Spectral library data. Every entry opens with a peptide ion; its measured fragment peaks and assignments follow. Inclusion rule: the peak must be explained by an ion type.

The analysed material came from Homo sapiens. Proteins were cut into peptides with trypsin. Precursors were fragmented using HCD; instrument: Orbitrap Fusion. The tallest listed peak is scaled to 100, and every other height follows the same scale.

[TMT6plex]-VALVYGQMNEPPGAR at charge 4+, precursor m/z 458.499
101.071 8 Imm-Q
102.055 12 Imm-E
136.076 50 Imm-Y
175.119 11 y1
230.170 25 intact tag
249.145 18 y5 2+
329.239 12 b1
349.151 13 internal-YGQ
383.203 9 y4-NH3
400.230 58 y4
400.276 51 b2
485.365 11 a3
497.283 77 y5
513.362 100 b3
612.428 65 b4
740.370 14 y7
775.492 9 b5
871.409 13 y8
960.572 10 b7
Estimated probability: 0.99

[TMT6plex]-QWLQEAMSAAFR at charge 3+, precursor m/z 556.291
101.071 15 Imm-Q
102.055 11 Imm-E
104.053 12 Imm-M
120.081 7 Imm-F
159.092 7 Imm-W
175.119 17 y1
230.170 11 intact tag
258.108 17 internal-QE
305.160 10 y2-NH3
322.186 7 y2
358.228 28 b1
393.225 24 y3
464.261 23 y4
516.313 11 a2
544.308 100 b2
551.293 90 y5
657.392 85 b3
682.334 70 y6
753.371 52 y7
785.451 42 b4
882.414 51 y8
914.493 29 b5
985.530 21 b6
993.446 14 y9-NH3
1010.471 17 y9
Estimated probability: 0.99